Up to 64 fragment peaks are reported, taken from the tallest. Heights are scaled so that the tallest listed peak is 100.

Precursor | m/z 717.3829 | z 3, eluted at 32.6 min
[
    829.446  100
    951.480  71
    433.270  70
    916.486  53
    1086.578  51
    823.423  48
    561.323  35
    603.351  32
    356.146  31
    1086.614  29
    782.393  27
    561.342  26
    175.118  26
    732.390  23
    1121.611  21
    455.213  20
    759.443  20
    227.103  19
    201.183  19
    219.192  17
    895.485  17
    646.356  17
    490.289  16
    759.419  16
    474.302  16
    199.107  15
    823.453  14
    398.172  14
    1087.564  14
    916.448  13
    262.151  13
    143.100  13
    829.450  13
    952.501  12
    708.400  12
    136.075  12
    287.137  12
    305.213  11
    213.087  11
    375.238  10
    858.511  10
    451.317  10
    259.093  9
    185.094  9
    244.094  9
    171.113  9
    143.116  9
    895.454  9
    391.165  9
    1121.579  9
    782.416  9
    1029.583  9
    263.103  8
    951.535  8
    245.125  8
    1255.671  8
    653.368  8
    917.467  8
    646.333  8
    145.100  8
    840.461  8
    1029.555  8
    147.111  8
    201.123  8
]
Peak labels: 175.118: y1, 262.151: y2, 375.238: y3, 474.302: y4, 603.351: y5, 732.390: y6, 829.446: y7, 916.486: y8, 1029.555: y9, 1086.578: y10, 433.270: b1, 561.323: b2, 708.400: b3, 823.423: b4, 951.480: b5, 1121.579: b7, 245.125: y2-NH3, 143.116: internal IG-CO, 171.113: internal IG, 185.094: internal SP, 199.107: internal PE-CO, 201.123: internal LS, 227.103: internal PE, 244.094: internal DQ, 259.093: internal EE, 263.103: internal FD, 356.146: internal PEE, 455.213: internal PEEV, 305.213: intact tag
Top candidate: (+304.21)-QQFDQIGLSPEEVISR, probability 95%
Mods: an iTRAQ 8-plex tag on the N-terminus
Chemical formula: C87[13C]7H152N25[15N]O31
Precursor error: -2.5 ppm
Backbone bonds with an ion: 15 of 15
Residues whose order the peaks leave open: none

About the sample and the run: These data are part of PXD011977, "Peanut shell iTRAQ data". organism=Arachis hypogaea. Sample details: run type: fraction series; material: shell; extract: high-pH reversed-phase peptide fraction; itraq channels: mixed treatment conditions. The proteins were cleaved with trypsin. Spectrometer: TripleTOF 5600.